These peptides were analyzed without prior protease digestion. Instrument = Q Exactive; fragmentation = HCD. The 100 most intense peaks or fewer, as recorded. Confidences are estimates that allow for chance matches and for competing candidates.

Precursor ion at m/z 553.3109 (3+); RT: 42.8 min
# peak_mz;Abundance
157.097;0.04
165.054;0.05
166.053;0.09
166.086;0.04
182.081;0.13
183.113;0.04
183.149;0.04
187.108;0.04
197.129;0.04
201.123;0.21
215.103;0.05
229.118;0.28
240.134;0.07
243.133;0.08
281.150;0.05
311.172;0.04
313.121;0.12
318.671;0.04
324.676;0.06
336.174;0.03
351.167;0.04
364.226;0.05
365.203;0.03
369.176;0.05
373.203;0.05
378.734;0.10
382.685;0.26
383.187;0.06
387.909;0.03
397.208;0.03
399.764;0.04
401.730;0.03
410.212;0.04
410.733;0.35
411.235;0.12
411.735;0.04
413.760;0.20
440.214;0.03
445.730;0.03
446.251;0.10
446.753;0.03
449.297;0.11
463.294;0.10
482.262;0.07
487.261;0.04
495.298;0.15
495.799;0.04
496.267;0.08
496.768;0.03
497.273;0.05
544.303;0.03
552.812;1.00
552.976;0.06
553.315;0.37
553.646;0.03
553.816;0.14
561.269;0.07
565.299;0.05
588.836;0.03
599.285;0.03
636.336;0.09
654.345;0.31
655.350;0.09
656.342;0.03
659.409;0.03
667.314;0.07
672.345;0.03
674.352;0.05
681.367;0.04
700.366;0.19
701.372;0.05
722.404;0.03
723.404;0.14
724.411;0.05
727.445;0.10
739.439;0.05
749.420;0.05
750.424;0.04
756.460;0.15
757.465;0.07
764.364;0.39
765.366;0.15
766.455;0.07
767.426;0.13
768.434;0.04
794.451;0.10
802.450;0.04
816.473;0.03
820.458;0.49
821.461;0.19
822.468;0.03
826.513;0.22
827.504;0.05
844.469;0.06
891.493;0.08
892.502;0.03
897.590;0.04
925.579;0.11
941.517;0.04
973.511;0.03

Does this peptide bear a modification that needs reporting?
Yep: cyclisation to pyroglutamate on the N-terminus and oxidation on M12.

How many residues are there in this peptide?
The peptide has 15 residues.

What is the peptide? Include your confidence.
#1 (-17.03)-QKEITALAPSTM(+15.99)KIK 0.99

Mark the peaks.
y7 at 820.458; y7^2 at 410.733; b6 at 654.345; y7 13C at 821.461; y7-CH4SO at 756.460; y6 at 723.404; b7 at 767.426; y7^2 13C at 411.235; y8^2 at 446.251; y7-CH4SO^2 at 378.734; b6-H2O at 636.336; b6 13C at 655.350; y8 at 891.493; b4 at 482.262; b2 at 240.134; internal-PSTM(+15.99)K at 561.269; y7-CH4SO 13C at 757.465; b7-H2O at 749.420; b5-H2O at 565.299; b3 at 369.176; y6 13C at 724.411; internal-PSTM(+15.99)KI at 674.352; y7^2 13C2 at 411.735; b7 13C at 768.434; y7-H2O at 802.450; b7-H2O 13C at 750.424; b3-H2O at 351.167; b6-H2O^2 at 318.671; y8 13C at 892.502; y11^2 at 588.836; y6-CH4SO at 659.409; y7-H2O^2 at 401.730; y8^2 13C at 446.753; y7 13C2 at 822.468

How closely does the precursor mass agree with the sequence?
-0.7 ppm, based on a calculated m/z of 553.3113.

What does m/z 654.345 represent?
The peak at m/z 654.345 is b6: the first 6 residues (QKEITA), charge 1+.

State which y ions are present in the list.
y6, y7, y8 and y11.

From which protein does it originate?
Actin, cytoplasmic 2 (ACTG1, P63261), residues 314 to 328 (not unique: other genes encoding it, 5).